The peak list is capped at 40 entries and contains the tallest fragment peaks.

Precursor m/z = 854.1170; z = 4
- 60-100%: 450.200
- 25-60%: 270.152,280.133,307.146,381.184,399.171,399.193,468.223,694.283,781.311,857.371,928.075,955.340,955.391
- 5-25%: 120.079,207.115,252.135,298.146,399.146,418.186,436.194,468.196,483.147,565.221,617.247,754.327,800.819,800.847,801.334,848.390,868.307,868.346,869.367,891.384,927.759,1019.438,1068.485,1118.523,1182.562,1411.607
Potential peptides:
- [Gln->pyro-Glu]-QSVTSFPDADAFHHQVHDDDLLSSSEEEC[Carbamidomethyl]K, fairly confident, 90%
Calculated mass: 3412.4426 Da
Precursor error: -1.1 ppm
Explained intensity: 42%
Bonds covered: 10 of 29
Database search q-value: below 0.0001
Source protein: Emerin (EMD, P50402)
Location: 119-148
Organism: Homo sapiens
Observed mass: 3412.439 Da
Order not fixed by the main ion series: Q1-V3, S5-D18, D19-L21, C29-K30
Assignments: 955.391: y(8), 307.146: y(2), 399.193: b(4), 280.133: b(3)-H2O, 381.184: b(4)-H2O, 781.311: y(6), 694.283: y(5), 270.152: a(3), 468.223: b(5)-H2O, 1068.485: y(9), 298.146: b(3), 120.079: F immonium, 868.346: y(7), 1411.607: y(12), 418.186: y(3)-H2O, 436.194: y(3)

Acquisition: Sample source (organism): Homo sapiens. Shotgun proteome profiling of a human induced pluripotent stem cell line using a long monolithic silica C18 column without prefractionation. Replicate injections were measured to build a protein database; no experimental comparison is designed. Tryptic peptides from 4 µg cell lysate, injected onto 2 m monolithic silica C18 capillary column (100 µm i.d.), 8 h gradient at 500 nL/min, TripleTOF 5600. Sample details: material: induced pluripotent stem cells; strain: 32R1-P32. The proteins underwent trypsin digestion. The instrument was TripleTOF 5600.